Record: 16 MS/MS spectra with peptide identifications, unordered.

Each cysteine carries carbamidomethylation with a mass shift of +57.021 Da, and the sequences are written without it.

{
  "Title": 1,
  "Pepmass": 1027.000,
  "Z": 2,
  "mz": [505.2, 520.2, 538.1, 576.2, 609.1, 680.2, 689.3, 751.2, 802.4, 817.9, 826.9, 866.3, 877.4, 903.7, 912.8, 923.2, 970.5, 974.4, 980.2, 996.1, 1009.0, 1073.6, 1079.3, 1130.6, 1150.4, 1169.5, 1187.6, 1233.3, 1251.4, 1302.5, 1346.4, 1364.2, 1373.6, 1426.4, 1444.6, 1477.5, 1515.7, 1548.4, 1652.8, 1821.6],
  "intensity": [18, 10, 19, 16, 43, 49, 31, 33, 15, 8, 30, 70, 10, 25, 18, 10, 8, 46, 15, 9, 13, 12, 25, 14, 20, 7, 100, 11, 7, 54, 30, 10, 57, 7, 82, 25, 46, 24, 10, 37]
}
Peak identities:
- 505.2: y5+
- 520.2: b5-H2O+
- 538.1: b5+
- 576.2: y6+
- 609.1: b6+
- 680.2: b7+
- 689.3: y7+
- 751.2: b8+
- 802.4: y8+
- 817.9: y18-H2O++
- 826.9: y18++
- 866.3: b9+
- 877.4: y19++
- 903.7: y9+ or y20-H2O++
- 912.8: y20++
- 923.2: b10+
- 970.5: y21++
- 974.4: y10+
- 980.2: b11+
- 1073.6: y11+
- 1079.3: b12+
- 1130.6: y12+
- 1150.4: b13+
- 1169.5: y13-H2O+
- 1187.6: y13+
- 1233.3: b14-H2O+
- 1251.4: b14+
- 1302.5: y14+
- 1346.4: b15-H2O+
- 1373.6: y15+
- 1426.4: y16-H2O+
- 1444.6: y16+
- 1477.5: b16+
- 1515.7: y17+
- 1548.4: b17+
- 1652.8: y18+
- 1821.6: b20+
Candidate sequences:
1) (+42.01)-ADATHAAADGGVATILASADGR - 0.99

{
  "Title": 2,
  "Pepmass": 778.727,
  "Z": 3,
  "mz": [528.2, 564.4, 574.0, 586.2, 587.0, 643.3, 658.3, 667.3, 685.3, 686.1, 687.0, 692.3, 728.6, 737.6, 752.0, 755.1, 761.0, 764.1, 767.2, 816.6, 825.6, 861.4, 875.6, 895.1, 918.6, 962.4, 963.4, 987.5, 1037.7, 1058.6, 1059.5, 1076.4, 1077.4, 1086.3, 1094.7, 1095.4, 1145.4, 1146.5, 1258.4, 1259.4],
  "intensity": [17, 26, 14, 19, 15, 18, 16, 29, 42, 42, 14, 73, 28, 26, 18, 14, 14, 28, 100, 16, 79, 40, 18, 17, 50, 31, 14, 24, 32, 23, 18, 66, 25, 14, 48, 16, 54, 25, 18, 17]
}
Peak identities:
- 528.2: y4+
- 586.2: b5+
- 643.3: y5+
- 658.3: y17+++
- 667.3: b6-H2O+
- 685.3: b6+
- 692.3: y18+++
- 737.6: b13++
- 825.6: y14++
- 861.4: y7+
- 918.6: y16++
- 962.4: y8+
- 963.4: y8+ 13C
- 1037.7: y18++
- 1076.4: y9+
- 1077.4: y9+ 13C
- 1094.7: b19++
- 1145.4: b10+
- 1146.5: b10+ 13C
Candidate sequences:
1) FITHSVPFSEINTAFDLMHK - 0.99

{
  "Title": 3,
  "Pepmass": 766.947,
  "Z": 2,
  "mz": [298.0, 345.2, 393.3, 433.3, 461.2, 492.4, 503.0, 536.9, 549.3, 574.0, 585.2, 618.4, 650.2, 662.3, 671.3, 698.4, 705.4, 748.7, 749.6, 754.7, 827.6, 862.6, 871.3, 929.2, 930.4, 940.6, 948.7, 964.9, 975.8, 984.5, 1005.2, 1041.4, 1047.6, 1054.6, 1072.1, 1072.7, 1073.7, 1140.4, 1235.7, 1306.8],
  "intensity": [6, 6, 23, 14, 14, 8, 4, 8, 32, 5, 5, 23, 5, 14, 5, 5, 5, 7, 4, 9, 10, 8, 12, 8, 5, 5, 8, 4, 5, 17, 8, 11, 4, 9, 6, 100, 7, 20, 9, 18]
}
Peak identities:
- 298.0: b3+
- 393.3: y3+
- 433.3: a4+
- 461.2: b4+
- 492.4: y4+
- 536.9: y10++
- 549.3: y5+
- 618.4: y11++
- 662.3: y6+
- 671.3: b6+
- 862.6: y8+
- 984.5: b9+
- 1041.4: b10+
- 1054.6: y10-H2O+
- 1072.7: y10+
- 1073.7: y10+ 13C
- 1235.7: y11+
- 1306.8: y12+
Candidate sequences:
1) LIAYPLSLIGVSMR - 0.99

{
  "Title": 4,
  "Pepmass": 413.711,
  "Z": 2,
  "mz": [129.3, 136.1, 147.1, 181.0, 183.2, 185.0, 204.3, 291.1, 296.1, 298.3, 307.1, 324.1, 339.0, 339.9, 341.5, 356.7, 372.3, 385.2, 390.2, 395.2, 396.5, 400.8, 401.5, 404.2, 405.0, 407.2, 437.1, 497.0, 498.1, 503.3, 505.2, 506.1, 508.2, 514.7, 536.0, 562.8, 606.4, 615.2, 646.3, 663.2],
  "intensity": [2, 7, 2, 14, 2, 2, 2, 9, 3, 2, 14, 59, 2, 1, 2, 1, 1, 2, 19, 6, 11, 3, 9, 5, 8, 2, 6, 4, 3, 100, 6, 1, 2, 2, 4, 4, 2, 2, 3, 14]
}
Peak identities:
- 147.1: y1+
- 291.1: y3+
- 296.1: a2+
- 307.1: b2-NH3+
- 324.1: b2+
- 390.2: y4+
- 405.0: parent-H2O++
- 437.1: b3+
- 503.3: y5+
- 646.3: y6-NH3+
- 663.2: y6+
Candidate sequences:
1) YCIVSGK - 0.99

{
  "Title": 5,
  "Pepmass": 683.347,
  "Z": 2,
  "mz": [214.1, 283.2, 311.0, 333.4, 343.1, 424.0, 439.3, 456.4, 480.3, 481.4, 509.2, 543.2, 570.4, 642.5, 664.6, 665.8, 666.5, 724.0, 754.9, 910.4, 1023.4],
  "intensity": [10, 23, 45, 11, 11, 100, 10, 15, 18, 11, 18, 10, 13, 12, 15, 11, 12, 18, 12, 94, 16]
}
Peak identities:
- 214.1: b2+
- 333.4: y3+
- 343.1: b3+
- 439.3: b4-NH3+
- 456.4: b4+
- 480.3: y4+
- 642.5: b5+
- 910.4: y7+
- 1023.4: y8+
Candidate sequences:
1) VNEIWMLFDAK - 0.99

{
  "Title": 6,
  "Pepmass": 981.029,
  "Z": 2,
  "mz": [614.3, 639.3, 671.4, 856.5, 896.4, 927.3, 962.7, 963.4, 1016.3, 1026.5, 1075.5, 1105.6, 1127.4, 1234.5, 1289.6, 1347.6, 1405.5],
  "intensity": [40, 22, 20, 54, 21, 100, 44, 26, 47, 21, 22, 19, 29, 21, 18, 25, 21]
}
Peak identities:
- 614.3: y6+
- 856.5: y8+
- 927.3: y9+
- 1016.3: b9-H2O+
- 1026.5: y10+
- 1105.6: b10+
- 1127.4: y11+
- 1234.5: b11+
- 1347.6: b12+
Candidate sequences:
1) EELYSLVTVAEIPAEGLK - 0.90

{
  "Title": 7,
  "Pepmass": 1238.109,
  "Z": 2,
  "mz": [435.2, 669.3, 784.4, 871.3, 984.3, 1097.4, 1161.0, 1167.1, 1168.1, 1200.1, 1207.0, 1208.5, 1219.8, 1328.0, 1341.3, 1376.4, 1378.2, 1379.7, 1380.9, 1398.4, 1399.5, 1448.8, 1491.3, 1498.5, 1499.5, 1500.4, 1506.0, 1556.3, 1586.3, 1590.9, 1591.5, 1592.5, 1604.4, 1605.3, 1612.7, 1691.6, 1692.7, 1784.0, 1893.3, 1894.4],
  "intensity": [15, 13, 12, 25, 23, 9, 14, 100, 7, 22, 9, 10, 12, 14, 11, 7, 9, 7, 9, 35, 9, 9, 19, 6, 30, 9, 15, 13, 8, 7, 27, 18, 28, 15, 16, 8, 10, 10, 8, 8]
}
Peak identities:
- 435.2: y3+
- 669.3: y5+
- 784.4: y6+
- 871.3: y7+
- 984.3: y8+
- 1097.4: y9+
- 1208.5: y10-H2O+
- 1341.3: y11+
- 1398.4: y12+
- 1399.5: y12+ 13C
- 1499.5: y13+
- 1500.4: y13+ 13C
- 1612.7: y14+
- 1691.6: b15+
Candidate sequences:
1) MLVYQDLLTGDELLSDSFPYR - 0.99

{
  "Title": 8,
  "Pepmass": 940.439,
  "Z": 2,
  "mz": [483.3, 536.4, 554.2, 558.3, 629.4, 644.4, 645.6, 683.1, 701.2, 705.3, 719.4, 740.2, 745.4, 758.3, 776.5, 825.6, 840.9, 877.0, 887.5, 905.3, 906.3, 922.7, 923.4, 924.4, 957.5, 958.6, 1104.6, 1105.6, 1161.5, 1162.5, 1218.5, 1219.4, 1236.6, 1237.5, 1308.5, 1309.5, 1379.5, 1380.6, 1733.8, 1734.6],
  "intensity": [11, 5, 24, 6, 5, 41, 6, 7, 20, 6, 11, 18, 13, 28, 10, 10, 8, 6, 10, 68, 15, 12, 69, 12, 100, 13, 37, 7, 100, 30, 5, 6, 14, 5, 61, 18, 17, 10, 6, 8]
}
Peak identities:
- 483.3: b6-H2O+
- 554.2: b7-H2O+
- 644.4: y6+
- 719.4: b8+
- 745.4: y7+
- 758.3: b9-H2O+
- 776.5: b9+
- 923.4: b10+
- 924.4: b10+ 13C
- 957.5: y9+
- 958.6: y9+ 13C
- 1104.6: y10+
- 1105.6: y10+ 13C
- 1161.5: y11+
- 1162.5: y11+ 13C
- 1218.5: b13-H2O+
- 1236.6: b13+
- 1237.5: b13+ 13C
- 1308.5: y12+
- 1309.5: y12+ 13C
- 1733.8: b18+
Candidate sequences:
1) SIDGGAAFGFPDTPEEAAK - 0.90

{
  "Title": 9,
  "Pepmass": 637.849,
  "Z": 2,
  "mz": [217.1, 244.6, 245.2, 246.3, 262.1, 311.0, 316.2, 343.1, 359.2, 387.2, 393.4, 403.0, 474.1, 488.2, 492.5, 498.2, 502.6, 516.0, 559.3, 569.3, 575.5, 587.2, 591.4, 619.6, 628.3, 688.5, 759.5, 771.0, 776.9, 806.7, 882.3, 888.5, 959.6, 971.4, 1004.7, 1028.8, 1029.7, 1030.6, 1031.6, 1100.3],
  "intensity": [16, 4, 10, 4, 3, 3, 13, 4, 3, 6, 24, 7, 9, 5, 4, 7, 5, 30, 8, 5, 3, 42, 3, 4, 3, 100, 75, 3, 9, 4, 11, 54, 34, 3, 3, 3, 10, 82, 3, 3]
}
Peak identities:
- 217.1: a2+
- 245.2: b2+
- 316.2: b3+
- 359.2: a4+
- 387.2: b4+
- 393.4: y3+
- 488.2: a5+
- 492.5: y4+
- 498.2: b5-H2O+
- 516.0: y10++
- 559.3: a6+
- 569.3: b6-H2O+
- 587.2: b6+
- 591.4: y5+
- 688.5: y6+
- 759.5: y7+
- 882.3: b9+
- 888.5: y8+
- 959.6: y9+
- 1029.7: b10+
- 1030.6: y10+
- 1031.6: y10+ 13C
Candidate sequences:
1) MIAAEAPVVFAR - 0.99

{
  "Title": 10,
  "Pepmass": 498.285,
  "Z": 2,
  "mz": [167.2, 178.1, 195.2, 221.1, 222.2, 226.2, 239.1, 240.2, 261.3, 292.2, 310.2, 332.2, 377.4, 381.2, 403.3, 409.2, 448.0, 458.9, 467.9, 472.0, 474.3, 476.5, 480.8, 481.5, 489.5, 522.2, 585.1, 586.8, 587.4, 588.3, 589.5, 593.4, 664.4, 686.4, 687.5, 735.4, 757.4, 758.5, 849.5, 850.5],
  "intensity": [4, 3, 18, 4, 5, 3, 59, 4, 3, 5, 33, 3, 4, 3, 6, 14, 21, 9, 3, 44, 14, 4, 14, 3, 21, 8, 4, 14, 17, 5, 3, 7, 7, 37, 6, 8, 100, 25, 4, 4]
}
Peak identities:
- 221.1: b2-H2O+
- 239.1: b2+
- 261.3: y2+
- 292.2: b3-H2O+
- 310.2: b3+
- 332.2: y3+
- 381.2: a4+
- 403.3: y4+
- 409.2: b4+
- 448.0: y9++
- 474.3: y5+
- 489.5: parent-H2O++
- 522.2: b5+
- 587.4: y6+
- 588.3: y6+ 13C
- 593.4: b6+
- 664.4: b7+
- 686.4: y7+
- 687.5: y7+ 13C
- 735.4: b8+
- 757.4: y8+
- 758.5: y8+ 13C
- 849.5: b9+
Candidate sequences:
1) THAVLAAANK - 0.99

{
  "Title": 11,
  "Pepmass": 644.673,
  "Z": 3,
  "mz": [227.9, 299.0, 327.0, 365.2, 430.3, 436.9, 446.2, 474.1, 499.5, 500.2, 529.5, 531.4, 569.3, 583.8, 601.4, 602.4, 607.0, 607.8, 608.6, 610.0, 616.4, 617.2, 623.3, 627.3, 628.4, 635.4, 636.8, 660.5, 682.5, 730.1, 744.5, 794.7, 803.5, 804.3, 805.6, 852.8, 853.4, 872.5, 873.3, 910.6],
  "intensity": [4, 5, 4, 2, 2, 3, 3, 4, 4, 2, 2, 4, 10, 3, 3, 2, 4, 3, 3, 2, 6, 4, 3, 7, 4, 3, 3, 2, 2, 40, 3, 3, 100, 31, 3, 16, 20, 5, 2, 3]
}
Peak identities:
- 227.9: b3+
- 327.0: b4+
- 569.3: y15+++
- 601.4: y11++
- 636.8: y12++
- 730.1: y13++
- 803.5: y14++
- 852.8: y15++
- 872.5: y8+
- 873.3: y8+ 13C
Candidate sequences:
1) GGLVFWADTIGAPYIHSK - 0.90

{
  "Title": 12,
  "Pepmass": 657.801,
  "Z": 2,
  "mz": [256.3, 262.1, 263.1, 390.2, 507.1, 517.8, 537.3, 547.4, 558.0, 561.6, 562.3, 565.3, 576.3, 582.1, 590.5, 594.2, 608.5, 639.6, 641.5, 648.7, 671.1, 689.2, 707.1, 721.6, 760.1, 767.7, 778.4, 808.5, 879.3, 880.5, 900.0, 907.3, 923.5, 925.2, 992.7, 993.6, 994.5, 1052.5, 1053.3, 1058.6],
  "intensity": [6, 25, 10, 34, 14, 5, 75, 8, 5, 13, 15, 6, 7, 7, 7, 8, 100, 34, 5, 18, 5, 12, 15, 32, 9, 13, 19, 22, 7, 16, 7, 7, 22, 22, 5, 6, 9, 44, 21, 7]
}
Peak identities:
- 262.1: y2+
- 263.1: b2+
- 390.2: y3+
- 507.1: b4+
- 517.8: y9-H2O++
- 537.3: y4+
- 576.3: b5-H2O+
- 594.2: b5+
- 608.5: y5+
- 648.7: parent-H2O++
- 721.6: y6+
- 778.4: b7+
- 808.5: y7+
- 907.3: b8-H2O+
- 923.5: y8+
- 1052.5: y9+
Candidate sequences:
1) FDEDSLAFQSR - 0.99

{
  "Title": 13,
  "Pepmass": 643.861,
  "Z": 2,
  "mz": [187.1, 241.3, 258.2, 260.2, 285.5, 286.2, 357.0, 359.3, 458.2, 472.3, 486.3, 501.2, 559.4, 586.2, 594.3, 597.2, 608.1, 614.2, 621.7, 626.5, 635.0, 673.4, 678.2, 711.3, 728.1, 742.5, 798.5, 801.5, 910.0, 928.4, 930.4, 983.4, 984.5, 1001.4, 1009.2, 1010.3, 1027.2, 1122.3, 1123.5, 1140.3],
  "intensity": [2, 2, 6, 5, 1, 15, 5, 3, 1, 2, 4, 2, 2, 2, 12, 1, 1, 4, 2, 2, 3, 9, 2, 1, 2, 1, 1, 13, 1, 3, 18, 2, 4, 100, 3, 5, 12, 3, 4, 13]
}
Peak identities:
- 258.2: a2+
- 260.2: y2+
- 286.2: b2+
- 357.0: b3+
- 359.3: y3+
- 472.3: y4+
- 486.3: b4+
- 501.2: y9++
- 559.4: y5+
- 586.2: a5+
- 594.3: y10++
- 597.2: b5-NH3+
- 614.2: b5+
- 673.4: y6+
- 801.5: y7+
- 928.4: b8+
- 930.4: y8+
- 983.4: y9-H2O+
- 984.5: y9-NH3+
- 1001.4: y9+
- 1010.3: b9-NH3+
- 1027.2: b9+
- 1123.5: b10-NH3+
- 1140.3: b10+
Candidate sequences:
1) VWAEQNSLVIK - 0.99

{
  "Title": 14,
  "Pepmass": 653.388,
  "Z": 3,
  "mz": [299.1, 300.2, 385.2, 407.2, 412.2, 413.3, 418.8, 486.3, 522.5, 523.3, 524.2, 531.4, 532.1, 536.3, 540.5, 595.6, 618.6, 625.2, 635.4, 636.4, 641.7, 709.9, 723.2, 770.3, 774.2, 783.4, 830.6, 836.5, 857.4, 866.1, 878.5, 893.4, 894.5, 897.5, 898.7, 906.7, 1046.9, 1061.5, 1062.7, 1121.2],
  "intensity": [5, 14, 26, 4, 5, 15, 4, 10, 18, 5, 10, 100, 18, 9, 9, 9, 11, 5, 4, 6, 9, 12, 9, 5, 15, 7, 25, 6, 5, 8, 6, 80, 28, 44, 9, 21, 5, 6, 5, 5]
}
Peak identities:
- 299.1: b4+
- 412.2: b5+
- 418.8: y7++
- 522.5: y9-H2O++ or b6-H2O+
- 531.4: y9++
- 540.5: b6+
- 595.6: y5+
- 618.6: b12++
- 709.9: y12++
- 774.2: y13++
- 783.4: b15++
- 830.6: y14++
- 836.5: y7+
- 866.1: y15++
- 897.5: b9+
- 898.7: b9+ 13C
- 906.7: b17++
- 1061.5: y9+
- 1062.7: y9+ 13C
Candidate sequences:
1) GGLALKPFLPQLQTTFVK - 0.99

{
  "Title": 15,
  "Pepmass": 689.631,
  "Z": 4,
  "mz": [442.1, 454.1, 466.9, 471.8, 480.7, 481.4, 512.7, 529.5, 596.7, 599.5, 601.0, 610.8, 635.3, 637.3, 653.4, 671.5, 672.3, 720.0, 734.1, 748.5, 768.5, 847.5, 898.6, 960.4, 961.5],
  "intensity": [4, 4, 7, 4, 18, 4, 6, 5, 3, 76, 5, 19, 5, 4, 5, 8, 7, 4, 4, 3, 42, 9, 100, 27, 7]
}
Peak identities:
- 480.7: b11++
- 599.5: y16+++
- 610.8: b13++
- 635.3: b8+
- 720.0: y13++
- 734.1: b9+
- 768.5: y14++
- 847.5: b10+
- 898.6: y16++
- 960.4: b11+
- 961.5: b11+ 13C
Candidate sequences:
1) GGGGGIHVVLLPYPSQGHINPILQFGK - 0.90

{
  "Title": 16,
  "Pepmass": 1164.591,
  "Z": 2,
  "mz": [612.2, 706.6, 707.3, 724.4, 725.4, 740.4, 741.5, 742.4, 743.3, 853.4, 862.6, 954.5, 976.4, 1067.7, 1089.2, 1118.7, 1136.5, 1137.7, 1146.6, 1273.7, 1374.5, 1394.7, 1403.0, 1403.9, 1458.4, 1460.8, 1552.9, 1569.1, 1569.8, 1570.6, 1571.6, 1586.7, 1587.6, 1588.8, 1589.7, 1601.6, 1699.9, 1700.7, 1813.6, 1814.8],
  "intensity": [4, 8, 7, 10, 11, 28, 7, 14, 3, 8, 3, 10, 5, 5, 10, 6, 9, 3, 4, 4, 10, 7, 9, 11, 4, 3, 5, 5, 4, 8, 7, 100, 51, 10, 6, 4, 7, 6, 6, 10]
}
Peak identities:
- 612.2: b7-NH3+
- 724.4: b8-H2O+
- 725.4: b8-NH3+
- 740.4: y6+
- 741.5: y6+ 13C
- 742.4: b8+
- 743.3: b8+ 13C
- 853.4: y7+
- 954.5: y8+ or b10+
- 1136.5: b12-H2O+
- 1273.7: y11+
- 1374.5: b14+ or y12+
- 1586.7: y14+
- 1587.6: y14+ 13C
- 1699.9: y15+
- 1700.7: y15+ 13C
Candidate sequences:
1) AGATTLNIPDTVGYTLPYEFGK - 0.90

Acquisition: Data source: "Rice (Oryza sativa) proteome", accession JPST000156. Organism: Oryza sativa. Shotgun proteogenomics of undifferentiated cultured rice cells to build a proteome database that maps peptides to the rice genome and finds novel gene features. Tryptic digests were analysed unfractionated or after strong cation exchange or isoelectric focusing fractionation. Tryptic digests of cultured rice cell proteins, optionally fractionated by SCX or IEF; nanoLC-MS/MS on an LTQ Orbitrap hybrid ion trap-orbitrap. Peptides were generated by digestion with trypsin. Recorded on LTQ Orbitrap. Low-resolution MS/MS; allow 0.5 m/z on fragment masses.